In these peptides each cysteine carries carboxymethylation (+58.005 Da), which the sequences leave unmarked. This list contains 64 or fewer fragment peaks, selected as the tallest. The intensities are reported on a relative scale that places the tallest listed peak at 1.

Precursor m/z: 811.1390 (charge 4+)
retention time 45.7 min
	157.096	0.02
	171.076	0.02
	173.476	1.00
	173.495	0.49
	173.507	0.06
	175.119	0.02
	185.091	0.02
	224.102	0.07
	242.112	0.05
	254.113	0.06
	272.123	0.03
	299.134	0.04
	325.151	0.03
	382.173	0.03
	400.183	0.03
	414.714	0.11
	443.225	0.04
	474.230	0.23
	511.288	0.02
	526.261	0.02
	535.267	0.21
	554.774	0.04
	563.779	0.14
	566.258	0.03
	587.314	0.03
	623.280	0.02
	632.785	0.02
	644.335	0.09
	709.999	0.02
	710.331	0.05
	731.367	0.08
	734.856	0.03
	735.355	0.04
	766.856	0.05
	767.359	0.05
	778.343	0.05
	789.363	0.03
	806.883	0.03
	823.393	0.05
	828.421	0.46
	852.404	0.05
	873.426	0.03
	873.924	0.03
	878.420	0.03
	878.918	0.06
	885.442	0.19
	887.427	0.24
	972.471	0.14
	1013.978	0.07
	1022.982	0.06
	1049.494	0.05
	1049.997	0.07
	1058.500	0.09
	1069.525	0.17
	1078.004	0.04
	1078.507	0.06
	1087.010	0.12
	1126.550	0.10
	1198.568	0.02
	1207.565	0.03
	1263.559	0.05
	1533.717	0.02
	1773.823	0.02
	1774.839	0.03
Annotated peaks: 175.119 y1, 474.230 y4, 587.314 y5, 644.335 y6, 731.367 y7, 828.421 y8, 414.714 y8²⁺, 885.442 y9, 443.225 y9²⁺, 972.471 y10, 1069.525 y11, 535.267 y11²⁺, 1126.550 y12, 563.779 y12²⁺, 734.856 y16²⁺, 242.112 b3, 299.134 b4, 566.258 b7, 778.343 b9, 1263.559 b14, 766.856 b17²⁺, 823.393 b18²⁺, 1773.823 b20, 887.427 b20²⁺, 1022.982 b23²⁺, 1058.500 b24²⁺, 1087.010 b25²⁺, 1207.565 b28²⁺, 526.261 y11-H2O²⁺, 554.774 y12-H2O²⁺, 224.102 b3-H2O, 623.280 b14-H2O²⁺, 878.420 b20-H2O²⁺, 878.918 b20-NH3²⁺, 1013.978 b23-H2O²⁺, 1049.494 b24-H2O²⁺, 1049.997 b24-NH3²⁺, 1078.004 b25-H2O²⁺, 1078.507 b25-NH3²⁺, 1198.568 b28-H2O²⁺, 806.883 precursor-NH3⁴⁺, 157.096 internal GV, 171.076 internal P[Oxidation]G, 185.091 internal PS, 254.113 internal P[Oxidation]GT-H2O, 272.123 internal P[Oxidation]GT, 325.151 internal GPP[Oxidation]G, 400.183 internal P[Oxidation]GTAG, 511.288 internal P[Oxidation]GVLGA, 735.355 y16²⁺ M+1, 767.359 b17²⁺ M+1, 1774.839 b20 M+1
Possible identities:
1. GPSGPP[Oxidation]GPDGNKGEP[Oxidation]GVLGAP[Oxidation]GTAGPSGPSGLP[Oxidation]GER (confidence 0.70)

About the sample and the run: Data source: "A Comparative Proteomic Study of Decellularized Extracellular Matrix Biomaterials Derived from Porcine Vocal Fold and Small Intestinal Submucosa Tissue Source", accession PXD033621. Source organism: Sus scrofa. Conditions of this sample: material: small intestinal submucosa; treatment: decellularized (commercial). The digest was prepared with trypsin. Measured on Orbitrap Fusion.